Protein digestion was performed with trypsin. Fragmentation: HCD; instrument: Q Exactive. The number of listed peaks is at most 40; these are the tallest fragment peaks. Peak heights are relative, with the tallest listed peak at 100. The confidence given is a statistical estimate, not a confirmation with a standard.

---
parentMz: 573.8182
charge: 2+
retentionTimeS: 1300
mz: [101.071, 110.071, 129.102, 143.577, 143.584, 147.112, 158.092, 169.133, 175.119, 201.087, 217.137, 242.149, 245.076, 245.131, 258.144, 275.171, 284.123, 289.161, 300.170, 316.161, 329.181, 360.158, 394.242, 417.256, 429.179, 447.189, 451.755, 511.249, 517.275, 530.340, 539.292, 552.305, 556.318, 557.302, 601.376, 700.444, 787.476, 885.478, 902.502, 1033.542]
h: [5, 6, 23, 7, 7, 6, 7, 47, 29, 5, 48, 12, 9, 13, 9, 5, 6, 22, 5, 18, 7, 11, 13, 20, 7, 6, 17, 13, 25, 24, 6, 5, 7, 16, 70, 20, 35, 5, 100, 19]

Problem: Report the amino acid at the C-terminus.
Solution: R, that is, arginine.

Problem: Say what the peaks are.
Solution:
175.119 → y1+ +R
289.161 → y3+ +GG
417.256 → y4+ +K
530.340 → y5+ +L
601.376 → y6+ +A
700.444 → y7+ +V
787.476 → y8+ +S
394.242 → y8++
902.502 → y9+ +D
451.755 → y9++
1033.542 → y10+ +M
517.275 → y10++
245.131 → b2+ +LM
360.158 → b3+ +D
447.189 → b4+ +S
158.092 → y1-NH3+
885.478 → y9-NH3+
429.179 → b4-H2O+
217.137 → a2+
258.144 → internal SVA

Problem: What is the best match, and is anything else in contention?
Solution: LMDSVALKGGR - 99%

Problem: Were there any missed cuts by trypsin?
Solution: The chain stayed uncut after K8, which makes 1.

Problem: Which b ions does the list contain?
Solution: b2, b3 and b4.

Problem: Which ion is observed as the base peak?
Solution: m/z: 902.502 | Ion: y9+ | Description: the last 9 residues (DSVALKGGR), charge 1+